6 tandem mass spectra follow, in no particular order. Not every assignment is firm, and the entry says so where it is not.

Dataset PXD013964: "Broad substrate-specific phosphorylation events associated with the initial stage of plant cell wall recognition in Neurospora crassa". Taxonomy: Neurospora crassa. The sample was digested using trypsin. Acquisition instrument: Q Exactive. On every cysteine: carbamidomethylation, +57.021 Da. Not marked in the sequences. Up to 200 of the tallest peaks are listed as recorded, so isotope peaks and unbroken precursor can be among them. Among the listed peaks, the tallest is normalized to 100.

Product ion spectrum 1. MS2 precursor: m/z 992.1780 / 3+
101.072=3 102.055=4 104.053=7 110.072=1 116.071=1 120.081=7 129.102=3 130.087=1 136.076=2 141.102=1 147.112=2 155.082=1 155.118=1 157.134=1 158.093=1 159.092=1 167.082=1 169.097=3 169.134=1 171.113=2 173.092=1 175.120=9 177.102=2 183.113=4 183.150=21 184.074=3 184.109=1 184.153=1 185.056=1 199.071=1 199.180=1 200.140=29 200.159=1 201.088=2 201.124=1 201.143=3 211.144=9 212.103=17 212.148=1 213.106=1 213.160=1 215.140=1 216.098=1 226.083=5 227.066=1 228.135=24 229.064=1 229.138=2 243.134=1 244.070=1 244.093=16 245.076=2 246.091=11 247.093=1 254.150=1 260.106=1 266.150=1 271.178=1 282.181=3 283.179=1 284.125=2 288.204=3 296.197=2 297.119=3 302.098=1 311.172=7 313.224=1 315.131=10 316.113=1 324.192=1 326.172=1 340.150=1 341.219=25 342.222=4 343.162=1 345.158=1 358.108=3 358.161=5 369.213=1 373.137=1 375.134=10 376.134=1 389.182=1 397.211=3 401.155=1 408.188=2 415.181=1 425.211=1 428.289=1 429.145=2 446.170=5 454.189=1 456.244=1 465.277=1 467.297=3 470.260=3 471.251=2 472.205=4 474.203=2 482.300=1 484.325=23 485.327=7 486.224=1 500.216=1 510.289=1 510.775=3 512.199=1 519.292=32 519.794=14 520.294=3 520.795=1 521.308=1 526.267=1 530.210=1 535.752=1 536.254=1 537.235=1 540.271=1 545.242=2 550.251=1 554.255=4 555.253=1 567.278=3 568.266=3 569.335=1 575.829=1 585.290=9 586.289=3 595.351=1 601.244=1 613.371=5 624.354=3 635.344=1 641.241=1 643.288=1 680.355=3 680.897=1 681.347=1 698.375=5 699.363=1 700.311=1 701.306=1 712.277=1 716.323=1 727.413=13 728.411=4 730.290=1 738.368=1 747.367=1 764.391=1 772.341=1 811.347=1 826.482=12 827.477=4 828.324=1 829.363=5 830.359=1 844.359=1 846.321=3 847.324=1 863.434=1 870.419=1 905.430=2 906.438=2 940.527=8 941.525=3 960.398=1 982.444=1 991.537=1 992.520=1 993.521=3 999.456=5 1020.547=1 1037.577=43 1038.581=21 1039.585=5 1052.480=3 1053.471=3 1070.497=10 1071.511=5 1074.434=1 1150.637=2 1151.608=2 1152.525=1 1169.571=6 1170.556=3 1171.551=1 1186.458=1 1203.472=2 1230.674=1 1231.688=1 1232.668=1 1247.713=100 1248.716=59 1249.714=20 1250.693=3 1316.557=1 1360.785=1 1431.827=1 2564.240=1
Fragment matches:
* 175.120 = y_1 +R
* 288.204 = y_2 +L
* 484.325 = y_4 +PV
* 613.371 = y_5 +E
* 727.413 = y_6 +N
* 826.482 = y_7 +V
* 940.527 = y_8 +N
* 1037.577 = y_9 +P
* 519.292 = y_9 2+
* 575.829 = y_10 2+ +L
* 1247.713 = y_11 +P
* 624.354 = y_11 2+
* 1360.785 = y_12 +I
* 680.897 = y_12 2+
* 1431.827 = y_13 +A
* 228.135 = b_2 +NL
* 341.219 = b_3 +I
* 470.260 = b_4 +E
* 585.290 = b_5 +D
* 698.375 = b_6 +L
* 870.419 = b_8 +GD
* 999.456 = b_9 +E
* 1070.497 = b_10 +A
* 1169.571 = b_11 +V
* 158.093 = y_1-NH3
* 271.178 = y_2-NH3
* 467.297 = y_4-NH3
* 595.351 = y_5-H2O
* 1020.547 = y_9-NH3
* 510.289 = y_9-H2O 2+
* 510.775 = y_9-NH3 2+
* 1230.674 = y_11-NH3
* 324.192 = b_3-NH3
* 567.278 = b_5-H2O
* 568.266 = b_5-NH3
* 680.355 = b_6-H2O
* 681.347 = b_6-NH3
* 738.368 = b_7-NH3
* 982.444 = b_9-NH3
* 1052.480 = b_10-H2O
* 1053.471 = b_10-NH3
* 200.140 = a_2
* 313.224 = a_3
* 171.113 = int LG
* 173.092 = int EA-CO
* 183.150 = int IP-CO
* 184.109 = int PN-CO
* 201.088 = int EA
* 211.144 = int IP
* 212.103 = int PN
* 213.160 = int VL
* 215.140 = int IE-CO
* 216.098 = int NE-CO
* 226.083 = int NE-H2O
* 227.066 = int ED-H2O
* 243.134 = int IE
* 244.093 = int NE
* 245.076 = int ED
* 246.091 = int MN
* 282.181 = int AIP
* 297.119 = int NEA-H2O
* 302.098 = int GDE
* 311.172 = int PNV
* 315.131 = int NEA
* 316.113 = int DEA
* 326.172 = int EPV
* 340.150 = int IED-H2O
* 343.162 = int VNE
* 345.158 = int VMN
* 358.161 = int IED
* 373.137 = int GDEA
* 375.134 = int MNE
* 415.181 = int EDLG
* 446.170 = int MNEA
* 474.203 = int VMNE
* 521.308 = int PLPNV
* 554.255 = int PNVNE
* 102.055 = immonium E
* 104.053 = immonium M
* 184.153 = int IP-CO M+1
* 212.148 = int IP M+1
* 213.106 = int PN M+1
* 229.138 = b_2 M+1
* 247.093 = int MN M+1
* 342.222 = b_3 M+1
* 376.134 = int MNE M+1
* 485.327 = y_4 M+1
* 519.794 = y_9 2+ M+1
* 520.294 = y_9 2+ M+2
* 520.795 = y_9 2+ M+3
* 555.253 = int PNVNE M+1
* 586.289 = b_5 M+1
* 728.411 = y_6 M+1
* 941.525 = y_8 M+1
* 1038.581 = y_9 M+1
* 1039.585 = y_9 M+2
* 1231.688 = y_11-NH3 M+1
* 1248.716 = y_11 M+1
* 1249.714 = y_11 M+2
Likeliest peptide: NLIEDLGDEAVMNEAIPLPNVNEPVLR
Certainty: near certain
Other contenders: none in contention
Modifications: none
Molecular formula: C129H212N34O44S
Explained intensity: 81%
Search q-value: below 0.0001

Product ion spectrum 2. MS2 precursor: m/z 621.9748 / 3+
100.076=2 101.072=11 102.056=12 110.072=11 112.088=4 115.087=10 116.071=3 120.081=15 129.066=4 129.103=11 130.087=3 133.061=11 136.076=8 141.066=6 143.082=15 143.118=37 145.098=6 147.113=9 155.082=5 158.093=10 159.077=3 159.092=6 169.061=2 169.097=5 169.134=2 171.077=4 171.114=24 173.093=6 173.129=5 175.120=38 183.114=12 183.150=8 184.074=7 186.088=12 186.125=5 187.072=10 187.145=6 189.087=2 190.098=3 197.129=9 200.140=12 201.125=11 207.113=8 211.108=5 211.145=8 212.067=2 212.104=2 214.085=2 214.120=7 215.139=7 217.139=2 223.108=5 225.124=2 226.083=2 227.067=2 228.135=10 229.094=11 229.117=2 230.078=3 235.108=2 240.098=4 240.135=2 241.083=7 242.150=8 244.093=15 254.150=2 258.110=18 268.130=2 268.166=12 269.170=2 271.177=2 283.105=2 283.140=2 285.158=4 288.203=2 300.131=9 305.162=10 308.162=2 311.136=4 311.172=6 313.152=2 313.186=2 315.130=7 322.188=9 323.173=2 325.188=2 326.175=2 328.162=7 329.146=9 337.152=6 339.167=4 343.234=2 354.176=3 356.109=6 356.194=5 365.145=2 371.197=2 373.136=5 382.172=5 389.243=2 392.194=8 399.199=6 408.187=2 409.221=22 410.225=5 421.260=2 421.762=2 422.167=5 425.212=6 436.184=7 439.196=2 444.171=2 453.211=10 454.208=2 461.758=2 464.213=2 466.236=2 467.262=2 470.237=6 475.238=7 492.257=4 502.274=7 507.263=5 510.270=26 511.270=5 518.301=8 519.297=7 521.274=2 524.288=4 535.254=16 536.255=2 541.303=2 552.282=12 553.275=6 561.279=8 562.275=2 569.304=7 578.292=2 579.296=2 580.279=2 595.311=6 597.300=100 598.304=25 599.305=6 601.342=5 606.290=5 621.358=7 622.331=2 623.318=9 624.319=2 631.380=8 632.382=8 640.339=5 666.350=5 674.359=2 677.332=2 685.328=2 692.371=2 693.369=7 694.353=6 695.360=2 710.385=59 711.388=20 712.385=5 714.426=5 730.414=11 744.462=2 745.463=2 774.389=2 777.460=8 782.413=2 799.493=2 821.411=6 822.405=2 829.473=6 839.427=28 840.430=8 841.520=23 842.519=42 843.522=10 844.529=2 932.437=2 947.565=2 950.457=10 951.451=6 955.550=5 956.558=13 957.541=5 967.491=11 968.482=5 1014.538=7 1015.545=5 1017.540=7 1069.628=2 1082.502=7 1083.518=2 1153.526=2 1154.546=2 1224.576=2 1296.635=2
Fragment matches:
* 175.120 = y_1 +R
* 322.188 = y_2 +F
* 409.221 = y_3 +S
* 510.270 = y_4 +T
* 597.300 = y_5 +S
* 710.385 = y_6 +L
* 839.427 = y_7 +E
* 967.491 = y_8 +Q
* 1082.502 = y_9 +D
* 1224.576 = y_11 +AA
* 171.114 = b_2 +GL
* 242.150 = b_3 +A
* 356.194 = b_4 +N
* 470.237 = b_5 +N
* 569.304 = b_6 +V
* 640.339 = b_7 +A
* 782.413 = b_9 +AA
* 1154.546 = b_12 +DQE
* 158.093 = y_1-NH3
* 305.162 = y_2-NH3
* 392.194 = y_3-NH3
* 492.257 = y_4-H2O
* 579.296 = y_5-H2O
* 580.279 = y_5-NH3
* 692.371 = y_6-H2O
* 821.411 = y_7-H2O
* 950.457 = y_8-NH3
* 475.238 = y_8-H2O 2+
* 339.167 = b_4-NH3
* 453.211 = b_5-NH3
* 552.282 = b_6-NH3
* 693.369 = b_8-H2O
* 694.353 = b_8-NH3
* 143.118 = a_2
* 115.087 = int AA-CO
* 143.082 = int AA
* 159.077 = int AD-CO
* 171.077 = int ST-H2O
* 173.129 = int LS-CO
* 183.114 = int LS-H2O
* 186.088 = int AN
* 186.125 = int NV-CO
* 187.072 = int AD
* 189.087 = int ST
* 201.125 = int LS
* 207.113 = int SF-CO
* 214.120 = int NV
* 229.094 = int NN
* 235.108 = int SF
* 240.098 = int QE-H2O
* 244.093 = int DQ
* 258.110 = int QE
* 285.158 = int NVA
* 300.131 = int ANN
* 313.186 = int VAAA
* 315.130 = int ADQ
* 328.162 = int NNV
* 329.146 = int AAAD
* 373.136 = int DQE
* 399.199 = int ANNV
* 444.171 = int ADQE
* 101.072 = immonium Q
* 102.056 = immonium E
* 112.088 = immonium R-NH3
* 120.081 = immonium F
* 410.225 = y_3 M+1
* 511.270 = y_4 M+1
* 598.304 = y_5 M+1
* 599.305 = y_5 M+2
* 695.360 = b_8-NH3 M+1
* 711.388 = y_6 M+1
* 712.385 = y_6 M+2
* 840.430 = y_7 M+1
Likeliest peptide: GLANNVAAADQELSTSFR
Certainty: near certain
Other contenders: none in contention
Modifications: none
Molecular formula: C78H126N24O29
Explained intensity: 56%
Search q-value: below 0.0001

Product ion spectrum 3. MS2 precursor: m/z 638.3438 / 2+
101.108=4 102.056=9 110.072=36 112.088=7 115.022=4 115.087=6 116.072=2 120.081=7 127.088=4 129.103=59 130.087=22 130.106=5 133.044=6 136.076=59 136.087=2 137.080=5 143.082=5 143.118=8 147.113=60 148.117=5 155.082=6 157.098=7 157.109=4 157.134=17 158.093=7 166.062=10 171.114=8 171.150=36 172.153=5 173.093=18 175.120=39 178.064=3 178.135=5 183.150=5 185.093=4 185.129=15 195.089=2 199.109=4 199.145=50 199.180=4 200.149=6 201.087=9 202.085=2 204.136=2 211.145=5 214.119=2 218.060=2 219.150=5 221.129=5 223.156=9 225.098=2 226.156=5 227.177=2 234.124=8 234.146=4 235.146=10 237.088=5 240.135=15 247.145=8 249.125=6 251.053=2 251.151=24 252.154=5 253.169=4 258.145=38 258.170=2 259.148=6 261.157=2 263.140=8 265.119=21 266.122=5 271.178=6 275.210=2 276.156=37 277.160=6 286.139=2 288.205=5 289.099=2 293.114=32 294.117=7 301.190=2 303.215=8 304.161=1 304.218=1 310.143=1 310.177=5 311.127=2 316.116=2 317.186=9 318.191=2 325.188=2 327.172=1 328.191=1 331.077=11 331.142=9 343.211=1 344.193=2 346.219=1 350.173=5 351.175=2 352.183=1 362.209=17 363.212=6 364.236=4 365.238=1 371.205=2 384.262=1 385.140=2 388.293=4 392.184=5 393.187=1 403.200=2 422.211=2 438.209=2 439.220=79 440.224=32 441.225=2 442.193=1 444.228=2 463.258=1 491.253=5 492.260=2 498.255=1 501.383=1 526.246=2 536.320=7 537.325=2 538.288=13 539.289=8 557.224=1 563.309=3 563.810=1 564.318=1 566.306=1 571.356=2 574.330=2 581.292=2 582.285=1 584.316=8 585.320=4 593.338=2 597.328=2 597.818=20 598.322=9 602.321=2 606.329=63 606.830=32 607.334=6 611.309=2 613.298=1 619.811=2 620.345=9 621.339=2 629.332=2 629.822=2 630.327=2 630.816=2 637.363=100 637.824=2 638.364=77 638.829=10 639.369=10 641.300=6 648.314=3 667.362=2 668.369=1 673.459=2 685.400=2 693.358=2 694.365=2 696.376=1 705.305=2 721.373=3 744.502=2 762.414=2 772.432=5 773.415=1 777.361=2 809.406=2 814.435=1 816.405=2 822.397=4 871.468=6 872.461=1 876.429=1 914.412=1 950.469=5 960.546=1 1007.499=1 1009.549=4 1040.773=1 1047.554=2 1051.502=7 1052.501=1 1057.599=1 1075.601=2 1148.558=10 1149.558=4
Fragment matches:
* 147.113 = y_1 +K
* 275.210 = y_2 +K
* 388.293 = y_3 +L
* 501.383 = y_4 +I
* 673.459 = y_6 +TA
* 744.502 = y_7 +A
* 1075.601 = y_10 +DDT
* 201.087 = b_2 +AE
* 316.116 = b_3 +D
* 129.103 = y_1-H2O
* 130.087 = y_1-NH3
* 364.236 = y_7-NH3 2+
* 1057.599 = y_10-H2O
* 173.093 = a_2
* 629.332 = p-H2O 2+
* 629.822 = p-NH3 2+
* 101.108 = immonium K
* 102.056 = immonium E
* 130.106 = y_1-H2O M+1
* 148.117 = y_1 M+1
* 630.327 = p-NH3 2+ M+1
Likeliest peptide: AEDDTATAILKK
Certainty: toss-up
Other contenders: none in contention

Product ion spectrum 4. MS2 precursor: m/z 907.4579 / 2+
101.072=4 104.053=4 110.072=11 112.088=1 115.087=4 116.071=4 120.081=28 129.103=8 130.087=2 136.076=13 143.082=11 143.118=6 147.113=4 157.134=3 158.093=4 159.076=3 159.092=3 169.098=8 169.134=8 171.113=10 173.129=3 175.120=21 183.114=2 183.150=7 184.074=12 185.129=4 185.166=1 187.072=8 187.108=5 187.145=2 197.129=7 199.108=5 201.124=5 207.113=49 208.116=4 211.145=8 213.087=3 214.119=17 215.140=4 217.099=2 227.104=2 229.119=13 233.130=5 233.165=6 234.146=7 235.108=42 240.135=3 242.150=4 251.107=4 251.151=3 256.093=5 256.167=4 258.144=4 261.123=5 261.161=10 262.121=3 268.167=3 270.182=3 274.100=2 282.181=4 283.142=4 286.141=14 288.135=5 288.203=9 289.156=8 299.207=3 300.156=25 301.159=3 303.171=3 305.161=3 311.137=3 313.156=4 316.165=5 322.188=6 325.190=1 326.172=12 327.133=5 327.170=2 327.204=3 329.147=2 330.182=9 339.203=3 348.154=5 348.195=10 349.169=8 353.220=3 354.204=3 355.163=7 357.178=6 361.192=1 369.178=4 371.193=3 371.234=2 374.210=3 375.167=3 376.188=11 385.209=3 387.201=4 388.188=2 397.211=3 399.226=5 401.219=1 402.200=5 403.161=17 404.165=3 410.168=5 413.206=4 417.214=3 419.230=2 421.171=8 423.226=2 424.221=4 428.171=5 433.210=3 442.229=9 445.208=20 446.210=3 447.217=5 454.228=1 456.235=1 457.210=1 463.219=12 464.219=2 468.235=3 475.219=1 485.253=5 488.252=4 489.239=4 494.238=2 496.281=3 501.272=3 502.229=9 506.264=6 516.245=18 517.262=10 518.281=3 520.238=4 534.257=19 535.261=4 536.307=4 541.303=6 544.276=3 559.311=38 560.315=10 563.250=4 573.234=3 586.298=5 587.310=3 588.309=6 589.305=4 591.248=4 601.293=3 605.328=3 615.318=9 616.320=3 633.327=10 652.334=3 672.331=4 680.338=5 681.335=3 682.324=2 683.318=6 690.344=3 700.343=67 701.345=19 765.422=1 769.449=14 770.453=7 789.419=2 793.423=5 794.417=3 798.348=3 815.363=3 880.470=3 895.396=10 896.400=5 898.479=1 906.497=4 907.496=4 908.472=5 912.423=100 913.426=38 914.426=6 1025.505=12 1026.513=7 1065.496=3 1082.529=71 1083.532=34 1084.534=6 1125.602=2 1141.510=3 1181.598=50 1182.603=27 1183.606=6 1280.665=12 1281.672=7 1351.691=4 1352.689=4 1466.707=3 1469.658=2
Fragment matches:
* 175.120 = y_1 +R
* 322.188 = y_2 +F
* 485.253 = y_3 +Y
* 586.298 = y_4 +T
* 700.343 = y_5 +N
* 815.363 = y_6 +D
* 912.423 = y_7 +P
* 1025.505 = y_8 +I
* 1082.529 = y_9 +G
* 1181.598 = y_10 +V
* 1280.665 = y_11 +V
* 235.108 = b_2 +SF
* 348.195 = b_3 +L
* 463.219 = b_4 +D
* 534.257 = b_5 +A
* 633.327 = b_6 +V
* 789.419 = b_8 +VG
* 158.093 = y_1-NH3
* 305.161 = y_2-NH3
* 683.318 = y_5-NH3
* 798.348 = y_6-NH3
* 895.396 = y_7-NH3
* 1065.496 = y_9-NH3
* 217.099 = b_2-H2O
* 330.182 = b_3-H2O
* 445.208 = b_4-H2O
* 516.245 = b_5-H2O
* 615.318 = b_6-H2O
* 207.113 = a_2
* 506.264 = a_5
* 605.328 = a_6
* 143.118 = int AV-CO
* 159.076 = int DA-CO
* 171.113 = int AV
* 183.150 = int IP-CO
* 187.072 = int DA
* 201.124 = int LD-CO
* 211.145 = int IP
* 213.087 = int PD
* 229.119 = int LD
* 233.165 = int FL-CO
* 256.167 = int VVG
* 261.161 = int FL
* 268.167 = int GIP
* 270.182 = int AVV
* 286.141 = int DAV
* 300.156 = int LDA
* 311.137 = int YF
* 326.172 = int IPD
* 327.133 = int PDN
* 327.204 = int AVVG
* 376.188 = int FLD
* 385.209 = int DAVV
* 399.226 = int LDAV
* 112.088 = immonium R-NH3
* 120.081 = immonium F
* 136.076 = immonium Y
* 208.116 = a_2 M+1
* 301.159 = int LDA M+1
* 446.210 = b_4-H2O M+1
* 464.219 = b_4 M+1
* 535.261 = b_5 M+1
* 616.320 = b_6-H2O M+1
* 701.345 = y_5 M+1
* 896.400 = y_7-NH3 M+1
* 913.426 = y_7 M+1
* 914.426 = y_7 M+2
* 1026.513 = y_8 M+1
* 1083.532 = y_9 M+1
* 1084.534 = y_9 M+2
* 1182.603 = y_10 M+1
* 1183.606 = y_10 M+2
* 1281.672 = y_11 M+1
Likeliest peptide: SFLDAVVGIPDNTYFR
Certainty: near certain
Other contenders: none in contention
Modifications: none
Molecular formula: C84H124N20O25
Explained intensity: 62%
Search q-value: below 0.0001

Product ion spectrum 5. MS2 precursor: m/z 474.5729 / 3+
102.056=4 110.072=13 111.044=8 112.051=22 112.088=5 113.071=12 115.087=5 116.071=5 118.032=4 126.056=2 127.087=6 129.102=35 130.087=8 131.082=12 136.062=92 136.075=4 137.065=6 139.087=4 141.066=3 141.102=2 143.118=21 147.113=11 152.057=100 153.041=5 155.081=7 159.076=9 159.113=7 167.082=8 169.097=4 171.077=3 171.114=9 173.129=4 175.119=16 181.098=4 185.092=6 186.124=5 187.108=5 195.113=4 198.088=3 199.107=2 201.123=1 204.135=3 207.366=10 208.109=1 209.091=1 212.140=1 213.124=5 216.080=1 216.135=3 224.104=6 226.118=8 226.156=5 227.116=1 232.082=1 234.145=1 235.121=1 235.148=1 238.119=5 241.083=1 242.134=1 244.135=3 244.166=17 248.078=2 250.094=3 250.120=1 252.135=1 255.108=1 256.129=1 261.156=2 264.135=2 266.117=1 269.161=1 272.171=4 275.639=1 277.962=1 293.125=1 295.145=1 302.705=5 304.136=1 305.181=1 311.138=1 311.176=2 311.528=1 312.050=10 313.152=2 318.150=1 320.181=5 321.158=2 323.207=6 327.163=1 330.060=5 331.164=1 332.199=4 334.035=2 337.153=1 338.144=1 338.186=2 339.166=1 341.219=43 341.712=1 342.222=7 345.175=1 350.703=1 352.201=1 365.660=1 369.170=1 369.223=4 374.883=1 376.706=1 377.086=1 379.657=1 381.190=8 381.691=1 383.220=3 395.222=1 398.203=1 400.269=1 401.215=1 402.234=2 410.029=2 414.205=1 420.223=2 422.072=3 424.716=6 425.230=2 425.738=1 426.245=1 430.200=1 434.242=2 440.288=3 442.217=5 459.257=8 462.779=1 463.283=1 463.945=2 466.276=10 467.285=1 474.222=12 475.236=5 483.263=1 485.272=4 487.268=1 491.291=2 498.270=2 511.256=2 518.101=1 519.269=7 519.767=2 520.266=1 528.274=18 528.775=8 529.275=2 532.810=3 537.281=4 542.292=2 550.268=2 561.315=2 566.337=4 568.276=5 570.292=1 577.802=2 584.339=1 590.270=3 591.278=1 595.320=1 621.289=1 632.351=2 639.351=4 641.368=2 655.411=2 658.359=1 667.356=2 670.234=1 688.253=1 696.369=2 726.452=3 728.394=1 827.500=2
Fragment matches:
* 147.113 = y_1 +K
* 244.166 = y_2 +P
* 341.219 = y_3 +P
* 171.114 = y_3 2+
* 440.288 = y_4 +V
* 655.411 = y_6 +SK
* 726.452 = y_7 +A
* 827.500 = y_8 +T
* 462.779 = y_9 2+ +P
* 491.291 = y_10 2+ +G
* 159.076 = b_2 +AS
* 129.102 = y_1-H2O
* 130.087 = y_1-NH3
* 226.156 = y_2-H2O
* 323.207 = y_3-H2O
* 532.810 = y_11-H3PO4 2+
* 141.066 = b_2-H2O
* 131.082 = a_2
* 342.222 = y_3 M+1
* 463.283 = y_9 2+ M+1
Likeliest peptide: ASTT(+79.97)GPTASKVPPK
Certainty: very likely
Other contenders: AST(+79.97)TGPTASKVPPK (long shot)
Modifications: phosphorylation on T4
Molecular formula: C58H101N16O23P
Explained intensity: 20%

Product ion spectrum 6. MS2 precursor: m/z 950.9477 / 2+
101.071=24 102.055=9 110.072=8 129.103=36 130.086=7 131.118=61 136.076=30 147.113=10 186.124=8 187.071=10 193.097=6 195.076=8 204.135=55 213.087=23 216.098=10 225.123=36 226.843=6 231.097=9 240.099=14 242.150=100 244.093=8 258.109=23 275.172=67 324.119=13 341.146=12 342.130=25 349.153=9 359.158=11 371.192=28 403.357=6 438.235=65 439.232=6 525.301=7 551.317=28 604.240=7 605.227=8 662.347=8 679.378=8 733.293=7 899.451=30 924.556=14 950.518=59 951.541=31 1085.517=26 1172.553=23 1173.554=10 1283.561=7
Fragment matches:
* 147.113 = y_1 +K
* 204.135 = y_2 +G
* 275.172 = y_3 +A
* 438.235 = y_4 +Y
* 551.317 = y_5 +L
* 679.378 = y_6 +Q
* 899.451 = y_8 +GY
* 1085.517 = y_10 +GE
* 1172.553 = y_11 +S
* 242.150 = b_2 +LQ
* 371.192 = b_3 +E
* 129.103 = y_1-H2O
* 130.086 = y_1-NH3
* 186.124 = y_2-H2O
* 662.347 = y_6-NH3
* 225.123 = b_2-NH3
* 187.071 = int GE
* 213.087 = int ET-H2O
* 216.098 = int QS
* 231.097 = int ET
* 240.099 = int QE-H2O
* 244.093 = int GEG
* 258.109 = int QE
* 341.146 = int QET-H2O
* 349.153 = int GYQ
* 359.158 = int QET
* 101.071 = immonium Q
* 102.055 = immonium E
* 136.076 = immonium Y
* 1173.554 = y_11 M+1
Likeliest peptide: LQETEQSGEGYQLYAGK
Certainty: near certain
Other contenders: none in contention
Modifications: none
Molecular formula: C82H125N21O31
Explained intensity: 73%
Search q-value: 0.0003